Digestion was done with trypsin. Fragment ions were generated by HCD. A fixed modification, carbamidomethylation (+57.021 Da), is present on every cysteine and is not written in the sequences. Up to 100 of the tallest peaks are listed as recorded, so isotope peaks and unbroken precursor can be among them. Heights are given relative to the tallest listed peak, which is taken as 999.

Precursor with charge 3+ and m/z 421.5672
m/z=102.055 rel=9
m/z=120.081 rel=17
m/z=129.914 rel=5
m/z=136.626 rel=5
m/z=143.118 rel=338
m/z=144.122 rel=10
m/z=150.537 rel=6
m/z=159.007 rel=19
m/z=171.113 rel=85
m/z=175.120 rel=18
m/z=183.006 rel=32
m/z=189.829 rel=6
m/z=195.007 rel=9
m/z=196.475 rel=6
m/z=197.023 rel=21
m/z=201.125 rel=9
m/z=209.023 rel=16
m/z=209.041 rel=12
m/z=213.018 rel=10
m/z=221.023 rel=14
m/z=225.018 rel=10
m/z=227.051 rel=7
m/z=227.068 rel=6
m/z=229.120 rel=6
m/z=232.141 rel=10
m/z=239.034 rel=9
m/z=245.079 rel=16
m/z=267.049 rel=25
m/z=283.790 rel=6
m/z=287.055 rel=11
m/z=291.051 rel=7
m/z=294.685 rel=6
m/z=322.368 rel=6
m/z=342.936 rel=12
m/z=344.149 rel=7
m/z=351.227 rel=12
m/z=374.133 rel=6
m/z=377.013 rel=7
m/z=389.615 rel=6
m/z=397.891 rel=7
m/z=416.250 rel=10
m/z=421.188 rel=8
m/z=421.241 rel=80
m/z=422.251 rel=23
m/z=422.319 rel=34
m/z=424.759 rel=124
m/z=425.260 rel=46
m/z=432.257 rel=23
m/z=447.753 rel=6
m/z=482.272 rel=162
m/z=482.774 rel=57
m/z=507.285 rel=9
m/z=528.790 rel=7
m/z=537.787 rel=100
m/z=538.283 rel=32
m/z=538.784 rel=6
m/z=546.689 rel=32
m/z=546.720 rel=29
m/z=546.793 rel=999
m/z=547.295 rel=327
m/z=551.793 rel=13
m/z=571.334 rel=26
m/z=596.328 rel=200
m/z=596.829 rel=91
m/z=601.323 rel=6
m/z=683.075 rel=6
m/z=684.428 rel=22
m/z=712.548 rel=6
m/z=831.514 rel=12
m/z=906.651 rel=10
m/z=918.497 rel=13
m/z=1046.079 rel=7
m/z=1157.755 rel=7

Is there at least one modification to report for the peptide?
None to report.

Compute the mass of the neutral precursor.
Result 1261.680 Da; calc: (m/z − 1.00728) × 3.

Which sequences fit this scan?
{"AVEDFLRSIGR": "99%"}

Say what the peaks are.
Imm-E (102.055) | Imm-F (120.081) | a2 (143.118) | a2 13C (144.122) | b2 (171.113) | y1 (175.120) | internal-SI (201.125) | internal-ED-H2O (227.068) | internal-VE (229.120) | y2 (232.141) | internal-ED (245.079) | y5^2+ (294.685) | y6^2+ (351.227) | y10^3+ (397.891) | y7-NH3^2+ (416.250) | y7^2+ (424.759) | y7^2+ 13C (425.260) | y4 (432.257) | y8^2+ (482.272) | y8^2+ 13C (482.774) | y9-H2O^2+ (537.787) | y9-H2O^2+ 13C (538.283) | y9-H2O^2+ 13C2 (538.784) | y9^2+ (546.793) | y9^2+ 13C (547.295) | y5-NH3 (571.334) | y10^2+ (596.328) | y10^2+ 13C (596.829)